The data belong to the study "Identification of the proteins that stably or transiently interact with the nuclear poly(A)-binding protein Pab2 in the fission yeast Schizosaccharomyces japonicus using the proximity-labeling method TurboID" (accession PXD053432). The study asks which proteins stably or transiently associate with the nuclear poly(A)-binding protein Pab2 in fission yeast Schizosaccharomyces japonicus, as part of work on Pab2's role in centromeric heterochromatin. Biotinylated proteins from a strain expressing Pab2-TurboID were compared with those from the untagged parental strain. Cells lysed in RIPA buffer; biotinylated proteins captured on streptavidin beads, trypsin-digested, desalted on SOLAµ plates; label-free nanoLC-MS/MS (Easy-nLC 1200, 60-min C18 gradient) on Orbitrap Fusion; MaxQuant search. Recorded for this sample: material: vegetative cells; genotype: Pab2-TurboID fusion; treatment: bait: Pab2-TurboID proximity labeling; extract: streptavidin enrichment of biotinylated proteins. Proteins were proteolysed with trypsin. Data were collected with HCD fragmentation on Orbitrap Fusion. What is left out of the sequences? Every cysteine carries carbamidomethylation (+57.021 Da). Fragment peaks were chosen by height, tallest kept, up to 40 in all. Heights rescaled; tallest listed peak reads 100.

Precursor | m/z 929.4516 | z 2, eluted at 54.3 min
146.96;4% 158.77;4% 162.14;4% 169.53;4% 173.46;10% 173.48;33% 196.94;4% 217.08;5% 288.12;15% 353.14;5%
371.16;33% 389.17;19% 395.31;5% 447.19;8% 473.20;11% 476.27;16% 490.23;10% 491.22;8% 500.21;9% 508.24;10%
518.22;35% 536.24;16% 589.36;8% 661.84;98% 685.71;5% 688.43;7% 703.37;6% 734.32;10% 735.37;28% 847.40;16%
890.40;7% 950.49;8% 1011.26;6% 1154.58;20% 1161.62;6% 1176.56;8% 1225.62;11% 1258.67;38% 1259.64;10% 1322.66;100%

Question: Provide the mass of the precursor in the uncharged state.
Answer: Mass (neutral) 1856.889 Da, computed as (m/z − 1.00728) × 2.

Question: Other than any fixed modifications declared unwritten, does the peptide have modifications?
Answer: Yes. To report: oxidation on M10.

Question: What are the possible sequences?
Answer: TDATFPAGFM[+15.9949]DVISIEK 99%

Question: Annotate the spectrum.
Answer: y4 = 476.27, y5 = 589.36, y6 = 688.43, y8 = 950.49, y10 = 1154.58, y11 = 1225.62, y12 = 1322.66, y12 2+ = 661.84, y13 2+ = 735.37, b2 = 217.08, b3 = 288.12, b4 = 389.17, b5 = 536.24, y12-CH4SO = 1258.67, y13-CH4SO 2+ = 703.37, b4-H2O = 371.16, b5-H2O = 518.22, b9-H2O = 890.40, a5 = 508.24

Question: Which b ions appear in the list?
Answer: b2, b3, b4 and b5.

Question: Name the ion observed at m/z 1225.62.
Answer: Identity of m/z 1225.62: y11 - the last 11 residues (AGFMDVISIEK), charge 1+.

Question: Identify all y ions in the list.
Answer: y4, y5, y6, y8, y10, y11, y12 and y13.

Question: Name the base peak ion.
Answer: The signal at m/z 1322.66 corresponds to y12, namely the last 12 residues (PAGFMDVISIEK), charge 1+.